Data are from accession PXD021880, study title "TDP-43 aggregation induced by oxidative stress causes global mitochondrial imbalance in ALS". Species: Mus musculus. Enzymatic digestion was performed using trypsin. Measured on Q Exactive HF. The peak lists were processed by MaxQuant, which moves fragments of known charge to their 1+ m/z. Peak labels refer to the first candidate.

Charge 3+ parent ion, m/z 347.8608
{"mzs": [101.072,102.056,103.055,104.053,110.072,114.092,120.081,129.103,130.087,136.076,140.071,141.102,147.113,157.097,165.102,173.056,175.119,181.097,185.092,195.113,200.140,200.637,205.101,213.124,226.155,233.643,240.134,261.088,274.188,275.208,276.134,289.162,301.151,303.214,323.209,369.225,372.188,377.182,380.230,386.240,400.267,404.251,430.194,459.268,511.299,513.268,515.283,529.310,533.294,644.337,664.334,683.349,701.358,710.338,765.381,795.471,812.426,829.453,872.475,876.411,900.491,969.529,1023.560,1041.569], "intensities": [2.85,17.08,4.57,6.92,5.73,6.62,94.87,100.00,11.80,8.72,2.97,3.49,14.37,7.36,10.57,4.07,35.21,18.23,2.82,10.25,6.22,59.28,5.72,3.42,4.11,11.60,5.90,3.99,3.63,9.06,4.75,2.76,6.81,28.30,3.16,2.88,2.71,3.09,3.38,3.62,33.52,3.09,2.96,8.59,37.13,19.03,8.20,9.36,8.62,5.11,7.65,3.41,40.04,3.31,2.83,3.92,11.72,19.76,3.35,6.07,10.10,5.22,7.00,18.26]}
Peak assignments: 175.119: y1, 303.214: y2, 400.267: y3, 200.637: y3++, 529.310: y4, 644.337: y5, 701.358: y6, 829.453: y7, 900.491: y8, 213.124: b2, 513.268: b5, 511.299: y4-H2O, 683.349: y6-H2O, 812.426: y7-NH3, 195.113: b2-H2O, 323.209: b3-H2O, 380.230: b4-H2O, 114.092: a1, 1041.569: parent, 173.056: internal GD, 200.140: internal AK, 226.155: internal PK, 301.151: internal KGD, 372.188: internal AKGD, 430.194: internal KGDE, 102.056: imm. E
Candidates:
* (fo)-LAKGDEPKR (0.85)
Modified residues: formylation on the N-terminus; Chemical formula: C44H76N14O15; Matched intensity: 49%; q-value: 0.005; Neutral mass: 1040.561 Da